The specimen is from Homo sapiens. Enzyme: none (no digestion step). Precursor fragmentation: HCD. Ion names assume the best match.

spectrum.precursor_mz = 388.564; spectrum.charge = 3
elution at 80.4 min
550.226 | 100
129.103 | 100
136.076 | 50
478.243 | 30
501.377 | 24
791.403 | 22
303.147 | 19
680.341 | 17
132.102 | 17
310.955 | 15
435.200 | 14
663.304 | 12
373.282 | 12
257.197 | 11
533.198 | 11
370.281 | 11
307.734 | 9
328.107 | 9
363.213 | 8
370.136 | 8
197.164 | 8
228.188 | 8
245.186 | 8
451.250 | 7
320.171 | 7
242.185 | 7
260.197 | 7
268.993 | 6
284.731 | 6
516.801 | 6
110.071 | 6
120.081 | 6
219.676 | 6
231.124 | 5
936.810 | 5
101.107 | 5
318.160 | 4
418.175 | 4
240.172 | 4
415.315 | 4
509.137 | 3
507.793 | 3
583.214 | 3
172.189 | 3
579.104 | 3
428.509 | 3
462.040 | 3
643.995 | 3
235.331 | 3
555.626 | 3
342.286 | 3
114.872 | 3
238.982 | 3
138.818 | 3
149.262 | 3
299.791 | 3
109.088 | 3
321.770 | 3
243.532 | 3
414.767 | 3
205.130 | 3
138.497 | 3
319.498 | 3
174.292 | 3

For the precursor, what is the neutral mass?
1162.670 Da [(m/z − 1.00728) × 3].

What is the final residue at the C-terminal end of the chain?
Leucine or isoleucine, symbol L/I.

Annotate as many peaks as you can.
y1+: 132.102
y2+: 245.186
y3+: 373.282
y4+: 501.377
y5++: 307.734
b2+: 320.171
b3+: 435.200
b4+: 550.226
b5+: 663.304
b6+: 791.403
b8++: 516.801
b2-NH3+: 303.147
b3-NH3+: 418.175
b4-NH3+: 533.198
b7-H2O++: 451.250
b8-H2O++: 507.793
internal LK: 242.185
internal KK: 257.197
internal LKK: 370.281
imm K: 101.107
imm Y: 136.076

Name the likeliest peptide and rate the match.
YRDDLKKLL - 99%